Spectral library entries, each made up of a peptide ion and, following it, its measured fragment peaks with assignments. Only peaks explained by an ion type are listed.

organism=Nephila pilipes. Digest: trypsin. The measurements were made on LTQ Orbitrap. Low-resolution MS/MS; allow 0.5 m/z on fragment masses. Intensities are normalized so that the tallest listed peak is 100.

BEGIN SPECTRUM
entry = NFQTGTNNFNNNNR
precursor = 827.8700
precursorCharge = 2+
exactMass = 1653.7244
mz,norm. int. %,Annotation
390.4,21.3,b3
403.2,17.3,y3
491.4,15.4,b4
517.4,31.3,y4
614.4,15.1,y5-NH3
631.3,79.0,y5 or b6-H2O
697.4,82.6,y12++
746.3,16.9,b7-NH3
771.0,21.7,y13++
778.5,48.7,y6
819.1,63.0,p-H2O++
860.3,13.2,b8-NH3
892.5,38.2,y7
989.5,21.9,y8-NH3
1006.4,63.0,y8
1024.4,23.7,b9
1107.4,20.5,y9
1138.5,12.0,b10
1146.5,27.5,y10-H2O
1164.6,85.3,y10
1247.6,24.7,y11-H2O
1265.5,100.0,y11
1393.6,17.2,y12
END SPECTRUM
Match probability: 0.99